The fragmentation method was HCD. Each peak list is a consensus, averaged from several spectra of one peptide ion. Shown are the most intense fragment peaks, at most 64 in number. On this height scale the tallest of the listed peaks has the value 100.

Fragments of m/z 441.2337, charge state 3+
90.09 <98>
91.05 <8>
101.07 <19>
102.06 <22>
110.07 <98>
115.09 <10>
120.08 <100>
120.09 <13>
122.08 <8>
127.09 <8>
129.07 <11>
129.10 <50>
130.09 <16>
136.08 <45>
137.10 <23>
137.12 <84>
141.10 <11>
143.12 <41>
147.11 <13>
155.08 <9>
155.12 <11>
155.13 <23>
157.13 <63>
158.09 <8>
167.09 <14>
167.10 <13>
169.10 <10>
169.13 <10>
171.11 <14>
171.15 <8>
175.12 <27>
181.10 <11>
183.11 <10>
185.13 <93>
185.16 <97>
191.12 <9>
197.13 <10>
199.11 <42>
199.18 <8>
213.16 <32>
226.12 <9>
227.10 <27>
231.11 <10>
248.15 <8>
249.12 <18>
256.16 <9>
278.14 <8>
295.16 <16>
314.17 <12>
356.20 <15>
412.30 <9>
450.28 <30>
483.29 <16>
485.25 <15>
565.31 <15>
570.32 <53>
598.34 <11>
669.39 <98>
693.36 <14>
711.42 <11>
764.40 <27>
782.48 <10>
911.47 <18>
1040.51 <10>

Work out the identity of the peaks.
- 101.07: immonium Q
- 102.06: immonium E
- 120.08: immonium F
- 157.13: a2+
- 185.13: b2+
- 314.17: y2+
- 450.28: y3+
- 565.31: y4+
- 693.36: y5+
- 764.40: y6+
- 911.47: y7+
- 1040.51: y8+

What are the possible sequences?
ALPEFAQDK(+8)ER(+10)
Match confidence: very strong
Not ruled out: n/a

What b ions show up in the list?
b2.

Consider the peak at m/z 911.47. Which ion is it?
The peak at m/z 911.47 comes from y7+, that is, the last 7 residues (FAQDKER), charge 1+.

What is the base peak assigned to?
The peak at m/z 120.08 is assigned to immonium F, which represents the immonium ion of phenylalanine.

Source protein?
Dipeptide transport ATP-binding protein DppD (dppD, P0AAG0), residues 256 to 266.